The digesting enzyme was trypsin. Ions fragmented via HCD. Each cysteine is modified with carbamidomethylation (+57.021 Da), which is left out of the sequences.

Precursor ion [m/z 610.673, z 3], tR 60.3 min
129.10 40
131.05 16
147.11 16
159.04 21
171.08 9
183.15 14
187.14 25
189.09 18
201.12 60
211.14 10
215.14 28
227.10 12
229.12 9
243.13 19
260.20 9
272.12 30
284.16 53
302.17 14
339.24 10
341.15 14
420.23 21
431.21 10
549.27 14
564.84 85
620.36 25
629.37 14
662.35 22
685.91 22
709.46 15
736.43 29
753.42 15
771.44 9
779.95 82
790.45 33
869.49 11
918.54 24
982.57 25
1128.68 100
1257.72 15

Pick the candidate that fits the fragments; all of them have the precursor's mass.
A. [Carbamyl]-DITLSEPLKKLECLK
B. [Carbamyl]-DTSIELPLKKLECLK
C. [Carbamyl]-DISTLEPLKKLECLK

Answer C: [Carbamyl]-DISTLEPLKKLECLK. Matched b and y ions stand at 14 for A, 11 for B and 16 for C.

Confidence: very strong
What each peak is:
y1-H2O+: 129.10
a1+: 131.05
y1+: 147.11
b1+: 159.04
internal ST-H2O: 171.08
internal PL-CO: 183.15
internal TL-CO: 187.14
internal ST: 189.09
internal IS: 201.12
internal PL: 211.14
internal TL: 215.14
internal EP: 227.10
internal LE: 243.13
y2+: 260.20
b2+: 272.12
internal IST-H2O: 284.16
internal IST: 302.17
internal PLK: 339.24
b3-H2O+: 341.15
y3+: 420.23
internal STLE: 431.21
y4+: 549.27
y9++: 564.84
y10-H2O++: 620.36
y10++: 629.37
y5+: 662.35
y11++: 685.91
internal PLKKLE: 709.46
y12++: 736.43
y13++: 779.95
y6+: 790.45
y7+: 918.54
y9+: 1128.68
y10+: 1257.72